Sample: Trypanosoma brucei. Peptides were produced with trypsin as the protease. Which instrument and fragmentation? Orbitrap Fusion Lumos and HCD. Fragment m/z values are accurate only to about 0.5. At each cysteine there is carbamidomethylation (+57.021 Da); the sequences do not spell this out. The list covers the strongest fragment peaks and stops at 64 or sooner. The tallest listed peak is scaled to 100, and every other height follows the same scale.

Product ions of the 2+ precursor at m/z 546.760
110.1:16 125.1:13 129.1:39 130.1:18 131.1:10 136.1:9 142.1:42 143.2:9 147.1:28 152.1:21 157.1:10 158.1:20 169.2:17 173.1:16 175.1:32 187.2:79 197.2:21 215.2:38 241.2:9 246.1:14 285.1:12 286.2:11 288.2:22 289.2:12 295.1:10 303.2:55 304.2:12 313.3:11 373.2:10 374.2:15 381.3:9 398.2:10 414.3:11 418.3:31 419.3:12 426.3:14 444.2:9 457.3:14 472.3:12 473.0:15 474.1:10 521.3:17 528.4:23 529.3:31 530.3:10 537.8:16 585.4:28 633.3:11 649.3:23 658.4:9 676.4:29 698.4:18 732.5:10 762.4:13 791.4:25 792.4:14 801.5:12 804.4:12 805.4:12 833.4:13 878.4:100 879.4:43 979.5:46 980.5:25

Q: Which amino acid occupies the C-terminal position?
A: That is lysine (K).

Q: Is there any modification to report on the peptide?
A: No modification to report.

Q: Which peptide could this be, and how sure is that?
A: LTSDEEDGVK (secure, 99%)

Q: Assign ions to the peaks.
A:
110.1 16 unknown
125.1 13 unknown
129.1 39 y1-H2O
130.1 18 unknown
131.1 10 unknown
136.1 9 unknown
142.1 42 unknown
143.2 9 unknown
147.1 28 y1
152.1 21 unknown
157.1 10 unknown
158.1 20 unknown
169.2 17 unknown
173.1 16 unknown
175.1 32 unknown
187.2 79 a2
197.2 21 b2-H2O
215.2 38 b2
241.2 9 unknown
246.1 14 y2
285.1 12 unknown
286.2 11 unknown
288.2 22 unknown
289.2 12 unknown
295.1 10 unknown
303.2 55 y3
304.2 12 unknown
313.3 11 unknown
373.2 10 unknown
374.2 15 unknown
381.3 9 unknown
398.2 10 unknown
414.3 11 unknown
418.3 31 y4
419.3 12 y4 13C
426.3 14 unknown
444.2 9 unknown
457.3 14 unknown
472.3 12 unknown
473.0 15 unknown
474.1 10 unknown
521.3 17 unknown
528.4 23 unknown
529.3 31 unknown
530.3 10 unknown
537.8 16 prec-H2O++
585.4 28 unknown
633.3 11 unknown
649.3 23 unknown
658.4 9 y6-H2O
676.4 29 y6
698.4 18 unknown
732.5 10 unknown
762.4 13 unknown
791.4 25 y7
792.4 14 y7 13C
801.5 12 unknown
804.4 12 unknown
805.4 12 unknown
833.4 13 unknown
878.4 100 y8
879.4 43 y8 13C
979.5 46 y9
980.5 25 y9 13C